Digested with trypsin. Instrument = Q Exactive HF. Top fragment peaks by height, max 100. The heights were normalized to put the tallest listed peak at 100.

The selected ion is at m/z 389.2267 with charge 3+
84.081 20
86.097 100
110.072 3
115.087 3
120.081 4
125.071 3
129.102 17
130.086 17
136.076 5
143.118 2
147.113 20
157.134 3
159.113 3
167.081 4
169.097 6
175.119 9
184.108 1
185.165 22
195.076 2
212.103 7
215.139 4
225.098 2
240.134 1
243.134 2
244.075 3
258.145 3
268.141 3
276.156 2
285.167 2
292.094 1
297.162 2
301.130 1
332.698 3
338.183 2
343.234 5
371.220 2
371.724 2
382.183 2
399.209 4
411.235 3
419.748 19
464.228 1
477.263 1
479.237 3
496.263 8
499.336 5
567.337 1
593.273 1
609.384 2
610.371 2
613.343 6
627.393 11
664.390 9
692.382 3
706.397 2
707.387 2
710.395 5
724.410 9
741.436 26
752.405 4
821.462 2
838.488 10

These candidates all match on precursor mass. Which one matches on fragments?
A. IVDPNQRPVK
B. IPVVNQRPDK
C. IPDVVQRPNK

It's A: IVDPNQRPVK.

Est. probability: 0.99
Labelled peaks:
Imm-K-NH3 84.08
Imm-L/I 86.10
y1-H2O 129.10
y1-NH3 130.09
y1 147.11
internal PN-CO 184.11
a2 185.17
internal PN 212.10
internal QR 285.17
y3 343.23
y6^2 371.22
internal NQR 399.21
y7-NH3^2 411.24
y7^2 419.75
y8^2 477.26
internal PNQR 496.26
y4 499.34
y5-NH3 610.37
y5 627.39
internal PNQRPV 692.38
y6-NH3 724.41
y6 741.44
y7-NH3 821.46
y7 838.49